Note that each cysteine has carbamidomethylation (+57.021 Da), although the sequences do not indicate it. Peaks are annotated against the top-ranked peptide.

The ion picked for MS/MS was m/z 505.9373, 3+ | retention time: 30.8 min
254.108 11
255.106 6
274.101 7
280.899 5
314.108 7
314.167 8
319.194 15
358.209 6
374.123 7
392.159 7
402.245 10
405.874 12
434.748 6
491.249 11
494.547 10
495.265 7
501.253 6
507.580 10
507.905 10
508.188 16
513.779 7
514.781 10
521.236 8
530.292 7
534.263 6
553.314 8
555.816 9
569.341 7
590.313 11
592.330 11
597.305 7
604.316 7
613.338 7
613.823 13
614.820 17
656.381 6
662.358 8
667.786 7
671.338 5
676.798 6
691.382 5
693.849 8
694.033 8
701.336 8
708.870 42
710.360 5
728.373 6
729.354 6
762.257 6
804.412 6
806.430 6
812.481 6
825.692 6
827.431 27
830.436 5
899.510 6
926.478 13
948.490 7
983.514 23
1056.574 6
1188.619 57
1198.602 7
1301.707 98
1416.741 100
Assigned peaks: 319.194 (y_3), 491.249 (y_5), 590.313 (y_6), 804.412 (y_8), 530.292 (y_10 2+), 1188.619 (y_11), 1301.707 (y_12), 1416.741 (y_13), 708.870 (y_13 2+), 613.338 (b_5), 827.431 (b_7), 926.478 (b_8), 274.101 (int GDT)
Candidate peptides:
1) VDLERVDVVGDTAK, very high, 99%
Mass error: -2.6 ppm
Intensity explained: 49%
Bonds covered: 10 of 13
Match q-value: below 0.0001
Protein: Tim44-like domain protein (CCNA_03857, A0A0H3CE89)
Location: 134-147
Species: Caulobacter vibrioides
Observed mass: 1514.790 Da

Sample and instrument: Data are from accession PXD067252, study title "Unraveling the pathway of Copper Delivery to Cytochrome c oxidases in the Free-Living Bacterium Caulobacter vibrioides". Sample from Caulobacter vibrioides NA1000. Sample conditions: strain: NA1000; material: whole cells. Proteins were proteolysed with trypsin. Instrument of acquisition: timsTOF Pro.